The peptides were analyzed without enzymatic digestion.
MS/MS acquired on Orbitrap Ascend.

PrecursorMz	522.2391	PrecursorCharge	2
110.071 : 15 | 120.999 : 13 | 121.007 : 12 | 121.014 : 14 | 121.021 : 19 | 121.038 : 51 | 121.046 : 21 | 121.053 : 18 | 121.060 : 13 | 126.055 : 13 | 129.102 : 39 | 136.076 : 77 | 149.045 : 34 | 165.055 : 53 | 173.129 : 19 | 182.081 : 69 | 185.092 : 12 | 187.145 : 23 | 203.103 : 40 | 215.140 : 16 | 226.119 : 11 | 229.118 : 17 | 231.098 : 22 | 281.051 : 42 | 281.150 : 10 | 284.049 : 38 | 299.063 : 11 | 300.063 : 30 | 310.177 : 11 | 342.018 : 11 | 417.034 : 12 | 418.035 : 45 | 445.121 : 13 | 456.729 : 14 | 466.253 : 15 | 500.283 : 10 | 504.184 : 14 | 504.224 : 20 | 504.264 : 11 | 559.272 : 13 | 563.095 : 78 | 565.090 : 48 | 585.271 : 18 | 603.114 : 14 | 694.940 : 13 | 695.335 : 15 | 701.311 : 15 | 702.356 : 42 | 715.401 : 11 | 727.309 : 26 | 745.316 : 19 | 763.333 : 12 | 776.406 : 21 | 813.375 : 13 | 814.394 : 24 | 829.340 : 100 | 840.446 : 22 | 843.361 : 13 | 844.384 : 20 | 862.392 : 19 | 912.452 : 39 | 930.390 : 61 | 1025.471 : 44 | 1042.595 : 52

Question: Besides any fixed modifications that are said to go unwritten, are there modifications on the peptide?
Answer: Modifications to report: none.

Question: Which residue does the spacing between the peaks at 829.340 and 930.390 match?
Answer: Observed difference: 101.050. Matching residue: threonine (T). Residue mass: 101.048.

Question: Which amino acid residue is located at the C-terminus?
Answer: Y (tyrosine).

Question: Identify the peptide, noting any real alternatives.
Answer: LTDEMGSKY
Match probability: 90%

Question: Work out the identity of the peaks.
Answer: 136.076 [imm(Y)] | 182.081 [y(1)] | 187.145 [a(2)] | 215.140 [b(2)] | 310.177 [y(2)] | 585.271 [y(5)] | 829.340 [y(7)] | 844.384 [b(8)-18] | 862.392 [b(8)] | 930.390 [y(8)]

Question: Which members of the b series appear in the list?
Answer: b2 and b8.